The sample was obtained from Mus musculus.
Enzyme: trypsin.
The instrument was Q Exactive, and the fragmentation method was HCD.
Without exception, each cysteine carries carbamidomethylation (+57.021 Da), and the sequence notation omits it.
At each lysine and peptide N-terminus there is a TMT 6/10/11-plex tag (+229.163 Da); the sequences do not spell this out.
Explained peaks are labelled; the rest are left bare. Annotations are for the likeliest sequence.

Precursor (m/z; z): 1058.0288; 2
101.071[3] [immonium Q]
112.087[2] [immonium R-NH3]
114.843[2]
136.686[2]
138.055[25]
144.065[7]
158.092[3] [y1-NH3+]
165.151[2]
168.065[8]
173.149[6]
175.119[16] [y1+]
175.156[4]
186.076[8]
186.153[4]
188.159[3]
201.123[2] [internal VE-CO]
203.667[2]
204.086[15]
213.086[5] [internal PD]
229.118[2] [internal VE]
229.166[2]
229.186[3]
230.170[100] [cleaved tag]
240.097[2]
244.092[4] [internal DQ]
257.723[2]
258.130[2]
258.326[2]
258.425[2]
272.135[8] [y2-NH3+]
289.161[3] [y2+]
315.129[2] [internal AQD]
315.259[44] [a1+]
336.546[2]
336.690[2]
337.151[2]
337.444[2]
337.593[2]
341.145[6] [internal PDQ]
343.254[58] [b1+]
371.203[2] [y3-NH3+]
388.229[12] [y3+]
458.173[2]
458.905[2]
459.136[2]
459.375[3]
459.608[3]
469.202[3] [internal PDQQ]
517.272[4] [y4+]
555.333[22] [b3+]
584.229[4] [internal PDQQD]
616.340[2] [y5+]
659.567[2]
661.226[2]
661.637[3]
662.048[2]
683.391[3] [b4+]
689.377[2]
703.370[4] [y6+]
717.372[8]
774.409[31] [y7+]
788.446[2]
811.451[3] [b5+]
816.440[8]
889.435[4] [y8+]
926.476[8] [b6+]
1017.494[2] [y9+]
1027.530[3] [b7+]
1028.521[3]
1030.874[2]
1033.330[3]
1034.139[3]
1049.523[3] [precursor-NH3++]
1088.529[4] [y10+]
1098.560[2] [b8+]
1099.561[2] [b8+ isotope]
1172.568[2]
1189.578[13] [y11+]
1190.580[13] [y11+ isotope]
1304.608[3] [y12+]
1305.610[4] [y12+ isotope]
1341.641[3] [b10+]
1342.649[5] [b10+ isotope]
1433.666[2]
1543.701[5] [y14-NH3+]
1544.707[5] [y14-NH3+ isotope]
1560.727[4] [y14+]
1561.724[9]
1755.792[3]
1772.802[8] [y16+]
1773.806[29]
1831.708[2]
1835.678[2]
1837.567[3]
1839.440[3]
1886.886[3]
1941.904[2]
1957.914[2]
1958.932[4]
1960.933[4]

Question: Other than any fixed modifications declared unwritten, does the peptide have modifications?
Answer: Modifications to report: none.

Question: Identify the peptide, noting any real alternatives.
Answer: LPDQQDTAQDASVEVNR
How sure: 99%

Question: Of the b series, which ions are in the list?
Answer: b1, b3, b4, b5, b6, b7, b8 and b10.